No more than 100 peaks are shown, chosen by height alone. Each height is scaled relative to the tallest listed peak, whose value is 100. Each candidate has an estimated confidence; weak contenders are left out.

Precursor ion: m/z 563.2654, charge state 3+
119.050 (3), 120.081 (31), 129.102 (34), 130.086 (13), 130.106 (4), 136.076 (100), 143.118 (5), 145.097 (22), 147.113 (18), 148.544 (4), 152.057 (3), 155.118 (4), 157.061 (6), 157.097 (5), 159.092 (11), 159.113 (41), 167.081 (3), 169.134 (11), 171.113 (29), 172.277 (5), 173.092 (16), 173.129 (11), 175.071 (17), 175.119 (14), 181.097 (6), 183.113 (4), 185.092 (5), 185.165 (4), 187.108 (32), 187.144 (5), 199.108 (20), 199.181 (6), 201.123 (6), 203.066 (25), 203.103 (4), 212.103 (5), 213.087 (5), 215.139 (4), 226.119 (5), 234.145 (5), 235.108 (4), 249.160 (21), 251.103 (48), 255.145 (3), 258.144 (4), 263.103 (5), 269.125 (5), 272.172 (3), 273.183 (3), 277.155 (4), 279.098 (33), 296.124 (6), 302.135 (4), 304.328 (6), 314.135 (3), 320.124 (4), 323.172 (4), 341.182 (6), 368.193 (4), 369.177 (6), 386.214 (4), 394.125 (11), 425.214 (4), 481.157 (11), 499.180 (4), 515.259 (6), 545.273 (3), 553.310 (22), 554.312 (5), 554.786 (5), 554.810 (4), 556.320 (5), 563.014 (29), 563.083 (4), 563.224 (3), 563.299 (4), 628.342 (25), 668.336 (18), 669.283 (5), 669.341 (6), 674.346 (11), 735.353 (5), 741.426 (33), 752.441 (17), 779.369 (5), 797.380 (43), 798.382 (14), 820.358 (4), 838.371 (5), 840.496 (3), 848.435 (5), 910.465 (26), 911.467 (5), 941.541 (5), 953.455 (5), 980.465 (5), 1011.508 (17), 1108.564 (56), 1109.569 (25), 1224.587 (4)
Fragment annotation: [(129.102, "y1-H2O"), (130.086, "y1-NH3"), (130.106, "y1-H2O 13C"), (136.076, "Y immonium"), (147.113, "y1"), (159.113, "a2"), (187.108, "b2"), (296.124, "int. DPT-H2O"), (302.135, "b3"), (314.135, "int. DPT"), (394.125, "int. DYD"), (481.157, "int. SDYD"), (553.310, "y4"), (554.312, "y4 13C"), (554.786, "y9++"), (668.336, "y5"), (669.341, "y5 13C"), (779.369, "y6-H2O"), (797.380, "y6"), (798.382, "y6 13C"), (910.465, "y7"), (911.467, "y7 13C"), (1011.508, "y8"), (1108.564, "y9"), (1109.569, "y9 13C")]
Candidate: VSDYDPTIEDSYRK (0.99)
Modifications: none; Formula: C73H110N18O28; Calculated monoisotopic mass: 1686.7737 Da; Matched intensity: 44%; Bonds covered: 9 of 13; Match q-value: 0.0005; Order not fixed by the main ion series: V1-S2, Y4-D5, S11-R13

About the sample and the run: Proteins were cut into peptides with trypsin. Note that the instrument was Q Exactive.